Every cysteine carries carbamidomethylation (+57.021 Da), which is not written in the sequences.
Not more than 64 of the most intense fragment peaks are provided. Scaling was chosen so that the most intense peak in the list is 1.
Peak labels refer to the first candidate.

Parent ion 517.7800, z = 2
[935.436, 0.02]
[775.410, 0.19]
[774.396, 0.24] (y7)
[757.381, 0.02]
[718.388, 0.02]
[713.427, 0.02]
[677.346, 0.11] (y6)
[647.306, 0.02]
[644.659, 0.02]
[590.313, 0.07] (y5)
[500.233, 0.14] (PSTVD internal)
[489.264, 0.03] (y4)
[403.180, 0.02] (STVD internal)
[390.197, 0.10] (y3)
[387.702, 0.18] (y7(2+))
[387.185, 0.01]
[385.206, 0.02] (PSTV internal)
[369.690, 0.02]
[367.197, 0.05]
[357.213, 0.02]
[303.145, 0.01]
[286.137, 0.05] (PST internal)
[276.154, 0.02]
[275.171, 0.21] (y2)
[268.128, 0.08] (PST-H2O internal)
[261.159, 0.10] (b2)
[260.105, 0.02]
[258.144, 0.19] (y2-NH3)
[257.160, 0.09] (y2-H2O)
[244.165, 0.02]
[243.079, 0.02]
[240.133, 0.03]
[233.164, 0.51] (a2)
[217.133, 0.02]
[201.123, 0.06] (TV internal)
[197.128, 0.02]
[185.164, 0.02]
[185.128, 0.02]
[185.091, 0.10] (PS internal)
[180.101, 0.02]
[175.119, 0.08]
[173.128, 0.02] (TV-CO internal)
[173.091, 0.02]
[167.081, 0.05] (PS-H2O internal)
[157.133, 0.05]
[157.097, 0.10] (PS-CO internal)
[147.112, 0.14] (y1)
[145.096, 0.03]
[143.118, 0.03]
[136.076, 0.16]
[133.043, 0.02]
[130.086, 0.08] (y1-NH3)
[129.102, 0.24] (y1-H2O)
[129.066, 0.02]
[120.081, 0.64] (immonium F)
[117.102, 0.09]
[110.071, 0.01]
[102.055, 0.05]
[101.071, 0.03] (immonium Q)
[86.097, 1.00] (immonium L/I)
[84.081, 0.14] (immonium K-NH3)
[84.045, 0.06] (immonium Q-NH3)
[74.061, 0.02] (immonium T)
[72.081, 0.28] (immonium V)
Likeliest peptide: IFPSTVDQK, 99%
Modified residues: none
Calculated monoisotopic mass: 1033.5444 Da
Backbone bonds with an ion: 7 of 8
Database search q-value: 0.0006
Protein: Calreticulin (PANT1444_LOCUS4700, A0A7S0HGS6)
Protein positions: 117-125
Organism: Phaeocystis antarctica
Order not fixed by the main ion series: I1-F2

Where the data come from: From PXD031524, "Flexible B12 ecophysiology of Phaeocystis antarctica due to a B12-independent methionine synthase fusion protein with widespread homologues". Sample origin: Phaeocystis antarctica. The digest was prepared with trypsin. The mass spectrometer used for acquisition was Q Exactive.